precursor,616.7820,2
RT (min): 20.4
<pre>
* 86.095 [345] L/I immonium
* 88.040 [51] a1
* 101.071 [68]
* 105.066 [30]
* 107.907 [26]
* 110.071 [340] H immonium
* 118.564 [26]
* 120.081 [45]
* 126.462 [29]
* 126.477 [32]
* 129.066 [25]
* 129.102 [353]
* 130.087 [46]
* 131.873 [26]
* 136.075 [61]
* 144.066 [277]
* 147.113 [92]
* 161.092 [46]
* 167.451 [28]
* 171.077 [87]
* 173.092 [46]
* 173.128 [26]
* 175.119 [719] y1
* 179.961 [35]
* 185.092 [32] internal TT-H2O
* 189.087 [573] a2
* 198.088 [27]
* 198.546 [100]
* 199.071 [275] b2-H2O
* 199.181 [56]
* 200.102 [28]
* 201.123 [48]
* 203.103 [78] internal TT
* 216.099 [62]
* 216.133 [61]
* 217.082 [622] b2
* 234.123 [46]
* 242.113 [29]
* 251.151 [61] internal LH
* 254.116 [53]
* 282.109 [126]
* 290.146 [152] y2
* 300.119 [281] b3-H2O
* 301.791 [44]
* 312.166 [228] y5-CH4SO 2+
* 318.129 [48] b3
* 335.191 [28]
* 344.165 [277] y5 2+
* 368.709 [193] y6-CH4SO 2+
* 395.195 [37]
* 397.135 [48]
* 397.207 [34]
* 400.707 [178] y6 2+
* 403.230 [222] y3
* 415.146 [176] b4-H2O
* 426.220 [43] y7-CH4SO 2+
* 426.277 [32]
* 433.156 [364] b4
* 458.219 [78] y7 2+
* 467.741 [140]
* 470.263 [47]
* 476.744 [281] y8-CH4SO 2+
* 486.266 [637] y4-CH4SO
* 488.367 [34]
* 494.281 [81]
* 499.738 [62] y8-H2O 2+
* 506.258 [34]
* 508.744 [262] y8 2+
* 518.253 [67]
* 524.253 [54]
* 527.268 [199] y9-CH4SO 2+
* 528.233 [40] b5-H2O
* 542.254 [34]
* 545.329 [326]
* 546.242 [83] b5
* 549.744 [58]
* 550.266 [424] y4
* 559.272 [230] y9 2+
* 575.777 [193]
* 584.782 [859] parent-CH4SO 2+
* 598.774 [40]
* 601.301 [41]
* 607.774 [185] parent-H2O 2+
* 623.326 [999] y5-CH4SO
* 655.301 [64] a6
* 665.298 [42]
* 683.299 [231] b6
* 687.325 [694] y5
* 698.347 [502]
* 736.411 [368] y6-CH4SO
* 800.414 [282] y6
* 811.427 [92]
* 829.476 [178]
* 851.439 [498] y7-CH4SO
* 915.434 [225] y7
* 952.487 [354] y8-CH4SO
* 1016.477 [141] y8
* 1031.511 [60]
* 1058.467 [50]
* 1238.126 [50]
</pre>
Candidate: DTTDLHM(ox)LDR (confident)
Mods: oxidation on M7; Elemental formula: C49H81N15O20S; Monoisotopic mass: 1231.5503 Da; Precursor error: -0.7 ppm; Share of listed intensity explained: 74%; Cleavages seen: 9 of 9; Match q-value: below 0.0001; Taxon: Sordaria macrospora; Measured neutral mass: 1231.549 Da

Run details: Sample species: Sordaria macrospora. The peptides result from digestion with trypsin.